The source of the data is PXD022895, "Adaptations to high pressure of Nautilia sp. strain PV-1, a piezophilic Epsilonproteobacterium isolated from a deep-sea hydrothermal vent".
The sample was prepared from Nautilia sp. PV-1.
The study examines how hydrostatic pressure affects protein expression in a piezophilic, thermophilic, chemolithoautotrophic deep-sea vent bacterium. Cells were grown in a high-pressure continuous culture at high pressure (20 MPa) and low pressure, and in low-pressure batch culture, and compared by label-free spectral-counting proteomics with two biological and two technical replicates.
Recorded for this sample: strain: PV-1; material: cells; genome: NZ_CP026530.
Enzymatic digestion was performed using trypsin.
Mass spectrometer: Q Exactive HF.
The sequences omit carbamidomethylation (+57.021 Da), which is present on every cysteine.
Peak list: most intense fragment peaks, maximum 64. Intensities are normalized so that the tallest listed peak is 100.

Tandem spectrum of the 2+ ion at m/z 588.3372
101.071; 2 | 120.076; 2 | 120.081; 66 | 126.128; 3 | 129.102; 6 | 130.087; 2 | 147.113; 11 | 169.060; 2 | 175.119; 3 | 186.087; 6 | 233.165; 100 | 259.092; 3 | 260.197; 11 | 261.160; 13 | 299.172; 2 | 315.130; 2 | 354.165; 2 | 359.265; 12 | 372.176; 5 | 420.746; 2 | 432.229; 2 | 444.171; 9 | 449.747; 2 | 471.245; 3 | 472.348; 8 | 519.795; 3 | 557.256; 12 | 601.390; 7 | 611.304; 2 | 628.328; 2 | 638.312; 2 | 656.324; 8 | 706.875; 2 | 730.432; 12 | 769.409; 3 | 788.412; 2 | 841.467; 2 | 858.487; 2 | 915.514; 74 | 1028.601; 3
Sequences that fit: {"FIGQEEIVIK": 0.99}
Mass error: +0.1 ppm | Matched intensity: 88% | Cleavages seen: 9 of 9 | Measured neutral mass: 1174.660 Da
Peak assignments: 101.071 is Imm-Q; 120.081 is Imm-F; 129.102 is y1-H2O; 130.087 is y1-NH3; 147.113 is y1; 186.087 is internal GQ; 233.165 is a2; 259.092 is internal EE; 260.197 is y2; 261.160 is b2; 299.172 is internal IGQ; 315.130 is internal GQE; 354.165 is internal EEI-H2O; 359.265 is y3; 372.176 is internal EEI; 420.746 is y7-H2O^2; 444.171 is internal GQEE; 449.747 is y8-NH3^2; 471.245 is internal EEIV; 472.348 is y4; 601.390 is y5; 730.432 is y6; 841.467 is y7-NH3; 858.487 is y7; 915.514 is y8; 1028.601 is y9